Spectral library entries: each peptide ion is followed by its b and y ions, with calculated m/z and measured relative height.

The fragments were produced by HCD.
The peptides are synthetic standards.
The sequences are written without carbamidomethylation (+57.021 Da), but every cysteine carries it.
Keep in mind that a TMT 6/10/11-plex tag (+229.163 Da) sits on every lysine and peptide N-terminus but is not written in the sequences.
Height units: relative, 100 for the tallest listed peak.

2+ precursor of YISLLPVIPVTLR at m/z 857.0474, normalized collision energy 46
[175.119,56] "y1"
[288.203,13] "y2"
[389.251,5] "y3"
[393.234,100] "b1"
[506.318,38] "b2"
[585.372,23] "y5"
[593.350,73] "b3"
[698.456,5] "y6"
[706.434,54] "b4"
[819.518,46] "b5"
[894.577,21] "y8"
[916.570,5] "b6"
[1007.661,6] "y9"
[1015.639,4] "b7"
[1120.745,4] "y10"
[1207.777,7] "y11"
[1320.861,5] "y12"

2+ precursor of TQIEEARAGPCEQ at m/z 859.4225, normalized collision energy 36
[147.076,12] "y1"
[276.119,4] "y2"
[331.218,95] "b1"
[436.150,8] "y3"
[459.276,100] "b2"
[529.296,30] "b7^2"
[533.202,49] "y4"
[564.814,5] "b8^2"
[572.361,52] "b3"
[590.224,23] "y5"
[593.325,10] "b9^2"
[641.851,3] "b10^2"
[661.261,13] "y6"
[701.403,62] "b4"
[721.867,11] "b11^2"
[786.388,39] "b12^2"
[817.362,12] "y7"
[830.446,72] "b5"
[888.399,84] "y8"
[901.483,28] "b6"
[1017.442,28] "y9"
[1057.584,5] "b7"
[1146.484,29] "y10"
[1185.642,3] "b9"
[1259.568,28] "y11"
[1387.627,23] "y12"

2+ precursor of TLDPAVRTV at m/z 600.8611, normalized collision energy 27
[219.134,1] "y2"
[331.218,2] "b1"
[444.302,1] "b2"
[491.798,6] "b7^2"
[542.322,3] "b8^2"
[559.329,99] "b3"
[642.393,100] "y6"
[727.419,2] "b5"
[826.487,2] "b6"
[870.504,1] "y8"

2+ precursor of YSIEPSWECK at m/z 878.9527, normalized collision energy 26
[376.276,11] "y1"
[393.234,29] "b1"
[480.266,17] "b2"
[536.306,23] "y2"
[593.350,26] "b3"
[665.349,9] "y3"
[722.392,97] "b4"
[851.428,6] "y4"
[906.477,6] "b6"
[938.460,3] "y5"
[1035.513,100] "y6"
[1092.556,6] "b7"
[1164.556,26] "y7"
[1221.599,14] "b8"
[1277.640,11] "y8"
[1364.672,29] "y9"
[1381.630,6] "b9"

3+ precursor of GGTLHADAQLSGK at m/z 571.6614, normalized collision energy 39
[344.213,1] "b2"
[348.206,54] "b5^2"
[376.276,8] "y1"
[383.724,16] "b6^2"
[433.297,22] "y2"
[441.238,100] "b7^2"
[445.261,23] "b3"
[476.756,30] "b8^2"
[520.329,50] "y3"
[540.785,15] "b9^2"
[558.345,61] "b4"
[633.413,20] "y4"
[695.404,5] "b5"
[761.472,5] "y5"
[832.509,4] "y6"
[881.468,3] "b7"
[947.536,3] "y7"
[952.505,1] "b8"
[1018.573,2] "y8"

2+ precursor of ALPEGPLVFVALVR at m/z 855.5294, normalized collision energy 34
[175.119,14] "y1"
[274.187,2] "y2"
[301.207,62] "b1"
[414.291,100] "b2"
[458.309,2] "y4"
[557.377,2] "y5"
[640.387,13] "b4"
[648.887,5] "y12^2"
[697.408,7] "b5"
[704.445,5] "y6"
[705.429,4] "y13^2"
[803.514,3] "y7"
[907.545,5] "b7"
[1006.613,6] "b8"
[1013.651,6] "y9"
[1070.672,18] "y10"
[1153.682,3] "b9"
[1199.715,5] "y11"
[1252.750,2] "b10"
[1296.767,89] "y12"
[1323.787,3] "b11"
[1409.851,13] "y13"
[1436.871,2] "b12"
[1535.940,3] "b13"

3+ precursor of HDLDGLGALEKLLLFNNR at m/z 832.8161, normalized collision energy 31
[367.229,67] "b1"
[482.256,100] "b2"
[623.895,33] "y8^2"
[710.367,100] "b4"
[861.004,33] "b12^2"
[894.041,100] "y14^2"
[917.546,33] "b13^2"
[1008.096,33] "y16^2"

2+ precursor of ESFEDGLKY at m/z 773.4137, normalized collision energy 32
[359.213,40] "b1"
[446.245,20] "b2"
[539.339,31] "y2"
[593.313,14] "b3"
[594.311,2] "y8^2"
[652.423,7] "y3"
[682.877,49] "b8^2"
[709.445,99] "y4"
[722.356,25] "b4"
[824.472,24] "y5"
[837.383,100] "b5"
[894.404,19] "b6"
[953.514,13] "y6"
[1007.488,20] "b7"
[1100.583,10] "y7"
[1187.615,24] "y8"

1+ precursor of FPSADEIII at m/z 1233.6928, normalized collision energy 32
[245.186,1] "y2"
[377.239,100] "b1"
[474.291,6] "b2"
[561.323,15] "b3"
[632.361,15] "b4"
[747.387,70] "b5"
[857.461,11] "y8"
[876.430,97] "b6"
[989.514,70] "b7"
[1102.598,36] "b8"

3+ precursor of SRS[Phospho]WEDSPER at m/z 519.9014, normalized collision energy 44
[175.119,100] "y1"
[201.111,3] "y3^2"
[237.155,29] "b2^2"
[304.162,7] "y2"
[317.202,9] "b1"
[320.654,8] "b3^2"
[401.214,25] "y3"
[473.303,10] "b2"
[488.246,87] "y4"
[535.729,8] "b6^2"
[603.273,25] "y5"
[732.316,13] "y6"
[918.395,8] "y7"

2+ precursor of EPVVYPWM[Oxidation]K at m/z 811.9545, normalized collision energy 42
[359.213,100] "b1"
[376.276,27] "y1"
[403.725,2] "y4^2"
[456.266,23] "b2"
[523.311,3] "y2"
[555.334,39] "b3"
[584.325,1] "y7^2"
[654.402,33] "b4"
[709.390,1] "y3"
[806.443,4] "y4"
[817.466,14] "b5"

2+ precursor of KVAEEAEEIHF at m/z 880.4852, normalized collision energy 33
[303.145,59] "y2"
[416.229,6] "y3"
[508.313,8] "b5^2"
[543.832,7] "b6^2"
[545.272,2] "y4"
[587.428,11] "b1"
[608.353,28] "b7^2"
[672.874,100] "b8^2"
[686.497,6] "b2"
[729.416,27] "b9^2"
[745.352,2] "y6"
[757.534,4] "b3"
[797.946,15] "b10^2"
[886.576,6] "b4"
[1015.619,7] "b5"
[1086.656,5] "b6"
[1215.698,11] "b7"
[1344.741,32] "b8"
[1457.825,15] "b9"

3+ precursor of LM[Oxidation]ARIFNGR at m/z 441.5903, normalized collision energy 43
[175.119,100] "y1"
[232.140,19] "y2"
[343.254,59] "b1"
[346.183,38] "y3"
[359.218,7] "b4^2"
[381.722,6] "y6^2"
[417.241,37] "y7^2"
[489.294,2] "b6^2"
[490.290,10] "b2"
[493.252,91] "y4"
[606.336,48] "y5"

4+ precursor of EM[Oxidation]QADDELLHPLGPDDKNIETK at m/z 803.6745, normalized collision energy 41
[359.213,11] "b1"
[376.276,31] "y1"
[477.323,28] "y2"
[506.248,3] "b2"
[595.677,3] "y12^3"
[595.879,48] "y6^2"
[606.366,17] "y3"
[634.307,11] "b3"
[653.393,21] "y7^2"
[705.344,9] "b4"
[710.906,3] "y8^2"
[719.450,5] "y4"
[759.432,24] "y9^2"
[787.943,61] "y10^2"
[820.371,4] "b5"
[833.493,10] "y5"
[844.485,27] "y11^2"
[893.012,100] "y12^2"
[935.398,22] "b6"
[1064.440,45] "b7"
[1177.524,29] "b8"
[1290.609,21] "b9"
[1418.707,3] "b21^2"